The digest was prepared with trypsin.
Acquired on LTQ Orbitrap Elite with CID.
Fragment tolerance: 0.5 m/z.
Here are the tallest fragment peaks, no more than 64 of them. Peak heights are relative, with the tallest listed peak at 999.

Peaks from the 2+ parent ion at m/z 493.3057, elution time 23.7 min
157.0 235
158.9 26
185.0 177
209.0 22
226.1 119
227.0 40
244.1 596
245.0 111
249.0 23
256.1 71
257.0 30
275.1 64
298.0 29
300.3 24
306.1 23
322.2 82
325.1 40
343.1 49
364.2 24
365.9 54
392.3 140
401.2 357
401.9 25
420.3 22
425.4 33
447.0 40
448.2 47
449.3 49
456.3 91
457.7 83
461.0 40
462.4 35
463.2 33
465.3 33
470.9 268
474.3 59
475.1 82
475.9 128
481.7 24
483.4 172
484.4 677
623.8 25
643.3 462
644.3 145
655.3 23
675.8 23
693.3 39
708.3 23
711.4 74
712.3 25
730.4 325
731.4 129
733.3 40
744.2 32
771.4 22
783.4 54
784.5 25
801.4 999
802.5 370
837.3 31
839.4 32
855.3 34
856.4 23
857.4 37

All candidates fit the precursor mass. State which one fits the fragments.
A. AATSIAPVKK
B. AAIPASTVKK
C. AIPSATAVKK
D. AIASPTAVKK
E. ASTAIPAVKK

Option D, AIASPTAVKK. Per candidate, the matched b and y ions number 8 for A, 9 for B, 8 for C, 14 for D and 8 for E.

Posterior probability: 99%
Peak assignments: 157.0 -> a2, 185.0 -> b2, 256.1 -> b3, 275.1 -> y2, 322.2 -> y6^2, 325.1 -> b4-H2O, 343.1 -> b4, 392.3 -> y8-H2O^2, 401.2 -> y8^2, 457.7 -> y9^2, 484.4 -> prec-H2O^2, 643.3 -> y6, 644.3 -> y6 isotope, 693.3 -> b8-H2O, 711.4 -> b8, 730.4 -> y7, 731.4 -> y7 isotope, 783.4 -> y8-H2O, 784.5 -> y8-H2O isotope, 801.4 -> y8, 802.5 -> y8 isotope, 839.4 -> b9